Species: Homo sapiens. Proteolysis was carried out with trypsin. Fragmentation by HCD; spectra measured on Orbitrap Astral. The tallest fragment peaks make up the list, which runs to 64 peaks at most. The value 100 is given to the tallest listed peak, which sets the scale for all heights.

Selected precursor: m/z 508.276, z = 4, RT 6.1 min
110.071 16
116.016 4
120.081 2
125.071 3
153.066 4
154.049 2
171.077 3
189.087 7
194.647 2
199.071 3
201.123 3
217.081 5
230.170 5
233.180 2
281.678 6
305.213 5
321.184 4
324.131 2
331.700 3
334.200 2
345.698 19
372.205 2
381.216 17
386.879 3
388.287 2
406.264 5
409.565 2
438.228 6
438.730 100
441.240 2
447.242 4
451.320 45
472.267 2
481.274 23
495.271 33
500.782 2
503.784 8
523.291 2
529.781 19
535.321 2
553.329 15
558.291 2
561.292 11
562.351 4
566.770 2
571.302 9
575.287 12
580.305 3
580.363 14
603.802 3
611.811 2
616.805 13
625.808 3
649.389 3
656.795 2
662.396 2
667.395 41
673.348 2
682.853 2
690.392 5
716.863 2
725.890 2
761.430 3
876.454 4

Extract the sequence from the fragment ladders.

The uncharged mass of the precursor at m/z 508.276 (4+) is 2029.075 Da.

Beginning at water plus a proton (19.018), read the y ions from the C-terminus:
y1 451.320: +432.302 = K(+304.21)
y2 580.363: +129.043 = E
y3 667.395: +87.032 = S
Gap from the last y ion to MH+: 1362.69 = a gap (residues unknown)

b fragments, read from the N-terminus, starting with one proton (1.007):
b1 406.264: +405.257 = T with the terminal +304.21
b2 553.329: +147.065 = F
b3 690.392: +137.063 = H
b4 761.430: +71.038 = A
b5 876.454: +115.024 = D

Given the precursor mass, the b ion at 876.454 and the y ion at 667.395 break bonds that are 487.24 apart: a gap (residues unknown)

From these steps alone: (+304.21)-TFHAD<487.24>SEK(+304.21).

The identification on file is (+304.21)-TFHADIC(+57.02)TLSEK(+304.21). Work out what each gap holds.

- IC(+57.02)TL: calculated 487.246, observed 487.24
The whole peptide comes to 2029.080 Da, against 2029.075 measured.

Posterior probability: 99%
Fragment ions: 110.07 imm(H), 120.08 imm(F), 189.09 internal-SE-CO, 199.07 internal-SE-H2O, 201.12 internal-LS, 217.08 internal-SE, 281.68 y2-H2O++, 305.21 intact tag, 324.13 internal-HAD, 334.20 y3++, 345.70 b3++, 381.22 b4++, 406.26 b1, 438.73 b5++, 451.32 y1, 495.27 b6++, 535.32 b2-H2O, 553.33 b2, 562.35 y2-H2O, 575.29 b7++, 580.36 y2, 616.81 b8-H2O++, 625.81 b8++, 649.39 y3-H2O, 662.40 a3, 667.40 y3, 673.35 b9-H2O++, 690.39 b3, 716.86 b10-H2O++, 761.43 b4, 876.45 b5